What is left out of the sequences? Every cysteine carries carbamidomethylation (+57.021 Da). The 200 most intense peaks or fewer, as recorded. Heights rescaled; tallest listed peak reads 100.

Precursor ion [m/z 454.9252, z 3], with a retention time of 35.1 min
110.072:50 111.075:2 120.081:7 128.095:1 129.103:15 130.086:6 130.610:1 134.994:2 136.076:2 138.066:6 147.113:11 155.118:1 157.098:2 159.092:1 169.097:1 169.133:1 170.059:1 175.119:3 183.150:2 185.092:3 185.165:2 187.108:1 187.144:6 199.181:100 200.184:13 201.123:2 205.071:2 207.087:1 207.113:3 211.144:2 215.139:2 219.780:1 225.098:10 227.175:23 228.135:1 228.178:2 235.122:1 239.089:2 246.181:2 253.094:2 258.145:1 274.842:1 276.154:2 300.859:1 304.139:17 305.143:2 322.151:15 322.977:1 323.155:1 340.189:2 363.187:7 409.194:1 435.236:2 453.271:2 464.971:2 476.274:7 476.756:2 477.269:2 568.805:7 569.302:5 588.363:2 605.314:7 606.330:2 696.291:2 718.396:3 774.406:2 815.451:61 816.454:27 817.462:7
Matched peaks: 110.072 (immonium H), 111.075 (immonium H 13C), 129.103 (y1-H2O), 130.086 (y1-NH3), 147.113 (y1), 157.098 (internal-PS-CO), 183.150 (internal-LP-CO), 185.092 (internal-PS), 199.181 (a2), 200.184 (a2 13C), 201.123 (internal-LS), 207.087 (internal-SH-H2O), 211.144 (internal-LP), 225.098 (internal-SH), 227.175 (b2), 228.178 (b2 13C), 258.145 (y2-H2O), 276.154 (y2), 304.139 (internal-PSH-H2O), 305.143 (internal-PSH-H2O 13C), 322.151 (internal-PSH), 323.155 (internal-PSH 13C), 340.189 (internal-PLE), 363.187 (y3), 435.236 (internal-LPSH), 453.271 (internal-PLEL), 476.274 (y4), 476.756 (y8²⁺), 568.805 (y10²⁺), 569.302 (y10²⁺ 13C), 605.314 (y5), 718.396 (y6), 815.451 (y7), 816.454 (y7 13C), 817.462 (y7 13C2)
Candidate sequences:
#1 LLPSHPLELSEK (99%)
Chemical formula: C62H103N15O19
Calculated monoisotopic mass: 1361.7555 Da
Precursor mass error: -1.2 ppm
Explained intensity: 86%
Cleavages seen: 9 of 11
Source protein: Proteasome maturation protein (POMP, Q9Y244)
Observed mass: 1361.754 Da
Order not fixed by the main ion series: P3-S4

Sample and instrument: The sample is from Homo sapiens. Fragmentation = HCD.